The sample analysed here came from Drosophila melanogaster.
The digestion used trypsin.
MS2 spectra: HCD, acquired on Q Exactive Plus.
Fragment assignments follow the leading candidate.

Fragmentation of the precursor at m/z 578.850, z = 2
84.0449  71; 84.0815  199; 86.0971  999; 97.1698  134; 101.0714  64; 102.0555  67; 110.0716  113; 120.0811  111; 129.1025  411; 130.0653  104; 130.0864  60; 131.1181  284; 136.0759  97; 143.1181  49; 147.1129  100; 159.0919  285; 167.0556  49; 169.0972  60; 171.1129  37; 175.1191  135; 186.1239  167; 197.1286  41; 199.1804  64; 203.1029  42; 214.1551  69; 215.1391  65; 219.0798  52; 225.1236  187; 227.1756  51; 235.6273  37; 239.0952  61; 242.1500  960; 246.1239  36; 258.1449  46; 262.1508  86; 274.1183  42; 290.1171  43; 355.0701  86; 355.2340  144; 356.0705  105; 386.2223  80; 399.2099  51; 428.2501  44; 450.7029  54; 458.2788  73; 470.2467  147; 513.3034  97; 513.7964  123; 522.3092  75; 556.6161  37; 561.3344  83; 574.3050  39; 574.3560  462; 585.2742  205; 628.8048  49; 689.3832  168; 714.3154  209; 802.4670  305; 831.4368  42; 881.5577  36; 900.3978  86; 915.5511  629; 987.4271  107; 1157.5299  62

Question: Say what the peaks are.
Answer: y1 +K = 147.1129, y5 = 574.3560, y6 +D = 689.3832, y7 +I = 802.4670, y8 +I = 915.5511, y8^2+ = 458.2788, y9^2+ +Q = 522.3092, b2 +LQ = 242.1500, b3 +I = 355.2340, y1-H2O = 129.1025, y1-NH3 = 130.0864, y9-H2O^2+ = 513.3034, y9-NH3^2+ = 513.7964, b2-NH3 = 225.1236, a2 = 214.1551, II-CO internal = 199.1804, TT internal = 203.1029, II internal = 227.1756, PTTK internal = 428.2501, Q-NH3 immonium = 84.0449, K-NH3 immonium = 84.0815, L/I immonium = 86.0971, Q immonium = 101.0714

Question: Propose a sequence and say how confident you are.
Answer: LQIIDPTTKK
Match confidence: 0.99

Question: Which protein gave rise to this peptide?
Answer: Eukaryotic translation initiation factor 4G1, isoform B (eIF4G1, A8DZ29), residues 479 to 488.